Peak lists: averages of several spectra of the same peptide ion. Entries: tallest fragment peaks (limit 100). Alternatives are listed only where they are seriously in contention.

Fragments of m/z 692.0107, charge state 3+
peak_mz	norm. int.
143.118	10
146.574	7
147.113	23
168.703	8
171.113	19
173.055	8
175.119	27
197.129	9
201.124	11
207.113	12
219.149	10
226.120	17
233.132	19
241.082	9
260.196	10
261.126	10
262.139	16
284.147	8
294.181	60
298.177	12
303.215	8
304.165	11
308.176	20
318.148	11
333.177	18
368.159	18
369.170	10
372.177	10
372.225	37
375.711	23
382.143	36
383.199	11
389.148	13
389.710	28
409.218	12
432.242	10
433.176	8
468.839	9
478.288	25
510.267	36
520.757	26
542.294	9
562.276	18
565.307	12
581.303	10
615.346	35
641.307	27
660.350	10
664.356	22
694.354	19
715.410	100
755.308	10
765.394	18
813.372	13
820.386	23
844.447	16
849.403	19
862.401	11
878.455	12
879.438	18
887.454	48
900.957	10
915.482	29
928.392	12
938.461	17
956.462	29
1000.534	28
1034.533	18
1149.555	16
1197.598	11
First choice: LRHAHYFDTLC[+57.0215]VEVADK
Chance of being right: 99%
Lower-ranked matches: none
Monoisotopic mass: 2073.0102 Da; Share of listed intensity explained: 23%; Protein match: Glycine dehydrogenase (decarboxylating) (gcvP, P33195); Position in protein: 382-398; Species: Escherichia coli; Residues the ladder does not order: L1-A4, T9-L10, V12-E13
Fragment ions:
147.113,y_1
262.139,y_2
333.177,y_3
432.242,y_4
660.350,y_6
820.386,y_7
1149.555,y_10
478.288,b_4
615.346,b_5
308.176,b_5^2
389.710,b_6^2
520.757,b_8^2
562.276,b_9-H2O^2
813.372,b_13-NH3^2
389.148,int C[+57.0215]VE

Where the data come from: Biological source: Escherichia coli. Fragmentation = HCD.